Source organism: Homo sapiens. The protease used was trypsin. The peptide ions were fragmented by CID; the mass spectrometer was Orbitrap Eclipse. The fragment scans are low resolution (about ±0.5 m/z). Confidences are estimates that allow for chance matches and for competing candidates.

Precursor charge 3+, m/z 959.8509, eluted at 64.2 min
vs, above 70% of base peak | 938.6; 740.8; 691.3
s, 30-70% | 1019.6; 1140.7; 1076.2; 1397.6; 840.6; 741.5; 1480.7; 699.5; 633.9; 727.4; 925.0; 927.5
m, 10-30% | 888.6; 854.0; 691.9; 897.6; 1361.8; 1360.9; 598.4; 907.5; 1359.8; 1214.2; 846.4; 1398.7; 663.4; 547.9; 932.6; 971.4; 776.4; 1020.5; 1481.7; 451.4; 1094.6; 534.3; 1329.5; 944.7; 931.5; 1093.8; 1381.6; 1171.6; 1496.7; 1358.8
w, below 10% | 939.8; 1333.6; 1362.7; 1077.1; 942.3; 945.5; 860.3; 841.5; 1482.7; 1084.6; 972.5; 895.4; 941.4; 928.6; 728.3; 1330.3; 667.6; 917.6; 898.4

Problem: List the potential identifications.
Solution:
#1 [+304.2071]-K[+304.2071]EVEGDDVPESIMLEM[+15.9949]K[+304.2071] (0.99)

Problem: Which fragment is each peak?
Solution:
451.4 y1
547.9 b4++
598.4 y2
633.9 b6++
691.3 b7++
699.5 y9++
727.4 y3
728.3 y3 isotope
740.8 b8++
840.6 y4
841.5 y4 isotope
854.0 b10++
888.6 b11-H2O++
897.6 b11++
971.4 y5
972.5 y5 isotope
1019.6 b13++
1076.2 b14++
1084.6 y6
1094.6 b4
1140.7 b15++
1171.6 y7
1214.2 b16++
1381.6 b7
1397.6 y9
1398.7 y9 isotope
1480.7 b8
1481.7 b8 isotope
1496.7 y10

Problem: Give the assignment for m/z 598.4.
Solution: For m/z 598.4, the assignment is y2: the last 2 residues (MK), charge 1+.

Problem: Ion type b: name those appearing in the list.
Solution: b4, b6, b7, b8, b10, b11, b13, b14, b15 and b16.

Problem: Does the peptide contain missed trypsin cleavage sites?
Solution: 1 missed: after K1.

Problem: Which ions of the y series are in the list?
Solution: y1, y2, y3, y4, y5, y6, y7, y9 and y10.